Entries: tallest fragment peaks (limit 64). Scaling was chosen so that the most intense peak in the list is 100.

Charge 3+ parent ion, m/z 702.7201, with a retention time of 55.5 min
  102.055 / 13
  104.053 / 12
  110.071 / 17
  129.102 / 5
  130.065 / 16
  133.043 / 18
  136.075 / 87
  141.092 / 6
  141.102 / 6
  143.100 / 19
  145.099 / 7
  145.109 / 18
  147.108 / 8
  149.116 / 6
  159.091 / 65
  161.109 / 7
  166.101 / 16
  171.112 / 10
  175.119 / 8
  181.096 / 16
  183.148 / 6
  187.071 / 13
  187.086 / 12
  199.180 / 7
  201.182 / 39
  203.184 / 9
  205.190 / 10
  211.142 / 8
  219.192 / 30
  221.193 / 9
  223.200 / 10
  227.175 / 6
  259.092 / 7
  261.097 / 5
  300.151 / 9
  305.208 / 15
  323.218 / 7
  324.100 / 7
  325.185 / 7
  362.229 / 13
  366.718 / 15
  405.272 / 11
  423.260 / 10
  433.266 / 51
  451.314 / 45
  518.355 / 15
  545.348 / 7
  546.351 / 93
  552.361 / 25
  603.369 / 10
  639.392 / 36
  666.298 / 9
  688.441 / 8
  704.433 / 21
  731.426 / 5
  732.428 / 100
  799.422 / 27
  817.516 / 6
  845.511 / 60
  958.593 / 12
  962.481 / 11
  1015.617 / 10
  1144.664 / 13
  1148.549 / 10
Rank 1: [+304.2054]-GALWILGEYC[+57.0215]STK[+304.2054]
Assignment confidence: 99%
Other contenders: -
Mods: an iTRAQ 8-plex tag on the N-terminus, carbamidomethylation on C10 and an iTRAQ 8-plex tag on K13 | Elemental formula: C82[13C]14H152N22[15N]2O26S | Calculated monoisotopic mass: 2105.1441 Da | Error: -2.7 ppm | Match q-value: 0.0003 | Precursor neutral mass: 2105.138 Da
Peak identities: {"imm E": 102.06, "imm C(cam)": 133.04, "imm Y": 136.08, "imm W": 159.09, "internal LG": 171.11, "internal GE": 187.07, "internal IL-28": 199.18, "internal IL": 227.18, "internal LGE": 300.15, "tag ion": 305.21, "internal YC[+57.0215]": 324.10, "b1": 362.23, "a2": 405.27, "b2": 433.27, "y1": 451.31, "a3": 518.36, "b3": 546.35, "y2": 552.36, "y3": 639.39, "a4": 704.43, "b4": 732.43, "y4": 799.42, "a5": 817.52, "b5": 845.51, "b6": 958.59, "y5": 962.48, "b7": 1015.62, "b8": 1144.66, "y7": 1148.55}

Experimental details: Cleavage enzyme: trypsin. Which instrument? Q Exactive.